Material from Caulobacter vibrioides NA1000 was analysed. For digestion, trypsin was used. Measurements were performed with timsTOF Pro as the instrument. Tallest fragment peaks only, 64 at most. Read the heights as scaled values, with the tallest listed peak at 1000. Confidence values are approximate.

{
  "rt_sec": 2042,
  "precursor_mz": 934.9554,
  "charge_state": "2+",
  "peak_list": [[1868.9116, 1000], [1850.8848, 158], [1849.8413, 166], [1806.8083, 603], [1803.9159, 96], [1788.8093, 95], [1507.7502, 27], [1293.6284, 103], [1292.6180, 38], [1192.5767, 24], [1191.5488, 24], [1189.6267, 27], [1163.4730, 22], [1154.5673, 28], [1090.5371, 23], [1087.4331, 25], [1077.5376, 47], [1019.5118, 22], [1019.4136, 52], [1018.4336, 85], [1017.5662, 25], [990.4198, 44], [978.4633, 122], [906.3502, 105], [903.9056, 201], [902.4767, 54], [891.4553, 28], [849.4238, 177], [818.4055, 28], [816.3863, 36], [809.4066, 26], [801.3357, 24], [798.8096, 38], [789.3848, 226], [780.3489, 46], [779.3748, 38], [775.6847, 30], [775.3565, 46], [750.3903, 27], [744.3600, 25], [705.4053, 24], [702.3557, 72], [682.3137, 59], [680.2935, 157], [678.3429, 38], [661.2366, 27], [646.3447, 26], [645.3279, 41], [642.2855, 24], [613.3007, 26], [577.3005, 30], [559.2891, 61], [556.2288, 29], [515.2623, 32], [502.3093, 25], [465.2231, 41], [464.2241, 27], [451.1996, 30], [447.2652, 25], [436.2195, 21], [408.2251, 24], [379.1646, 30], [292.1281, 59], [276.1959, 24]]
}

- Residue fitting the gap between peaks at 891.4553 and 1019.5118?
  The two peaks differ by 128.0565; this matches glutamine (Q), residue mass 128.0586.

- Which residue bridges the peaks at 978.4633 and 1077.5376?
  The residue matching the gap of 99.0743 is valine (V), residue mass 99.0684.

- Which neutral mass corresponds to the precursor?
  Using (m/z − 1.00728) × 2, the mass is 1867.896 Da.

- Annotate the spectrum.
  y3 +EM(ox)R 451.1996; y5 +TQ 680.2935; y6 +V 779.3748; y8 +QA 978.4633; y9 +V 1077.5376; y11 +TN 1292.6180; b3 +SFG 292.1281; b6 +ATL 577.3005; b7 +T 678.3429; b9 +NV 891.4553; b10 +Q 1019.5118; b11 +A 1090.5371; b12 +V 1189.6267; y15-NH3^2 809.4066; b6-H2O 559.2891; b8-NH3 775.3565; prec 1868.9116

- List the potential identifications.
  SFGATLTNVQAVTQEM(ox)R 99%

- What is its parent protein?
  ABC membrane transporter, periplasmic component (CCNA_02405, A0A0H3C9P7), residues 174 to 190.

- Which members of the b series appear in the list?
  b3, b6, b7, b9, b10, b11 and b12.

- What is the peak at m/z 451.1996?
  m/z 451.1996: y3, the last 3 residues (EMR), charge 1+.